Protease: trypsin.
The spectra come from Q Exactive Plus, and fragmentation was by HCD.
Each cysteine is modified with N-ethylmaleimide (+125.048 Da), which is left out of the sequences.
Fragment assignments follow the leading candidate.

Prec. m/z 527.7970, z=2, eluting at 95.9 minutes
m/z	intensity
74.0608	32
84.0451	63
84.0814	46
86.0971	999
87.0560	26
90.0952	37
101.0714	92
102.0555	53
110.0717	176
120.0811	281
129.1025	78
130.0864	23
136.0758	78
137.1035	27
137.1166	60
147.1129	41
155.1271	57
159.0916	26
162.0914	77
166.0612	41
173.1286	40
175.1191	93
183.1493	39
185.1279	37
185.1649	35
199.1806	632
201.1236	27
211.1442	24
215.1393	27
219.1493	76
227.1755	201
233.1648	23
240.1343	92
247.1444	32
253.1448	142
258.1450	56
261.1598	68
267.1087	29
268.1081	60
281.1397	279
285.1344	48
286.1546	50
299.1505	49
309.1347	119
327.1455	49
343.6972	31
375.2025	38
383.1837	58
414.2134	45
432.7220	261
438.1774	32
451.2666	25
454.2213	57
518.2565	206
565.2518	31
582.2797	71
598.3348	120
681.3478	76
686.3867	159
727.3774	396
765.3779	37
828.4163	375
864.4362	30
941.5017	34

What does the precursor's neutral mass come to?
1053.579 Da [(m/z − 1.00728) × 2].

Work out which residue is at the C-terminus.
Lysine (K).

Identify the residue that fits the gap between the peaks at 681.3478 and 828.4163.
The spacing comes out at 147.0685. That corresponds to phenylalanine (F), residue mass 147.0684.

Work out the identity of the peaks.
y1 = 155.1271, y2 = 383.1837, y3 = 454.2213, y4 = 582.2797, y5 = 681.3478, y6 = 828.4163, y7 = 941.5017, b2 = 227.1755, y1-H2O = 137.1166, y4-NH3 = 565.2518, a2 = 199.1806, int. FV-CO = 219.1493, int. IF-CO = 233.1648, int. FV = 247.1444, int. IF = 261.1598, int. FVQ = 375.2025, immonium Q-NH3 = 84.0451, immonium L/I = 86.0971, immonium Q = 101.0714, immonium F = 120.0811

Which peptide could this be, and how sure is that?
LIFVQACK[Label:13C(6)15N(2)]
Probability correct: 0.99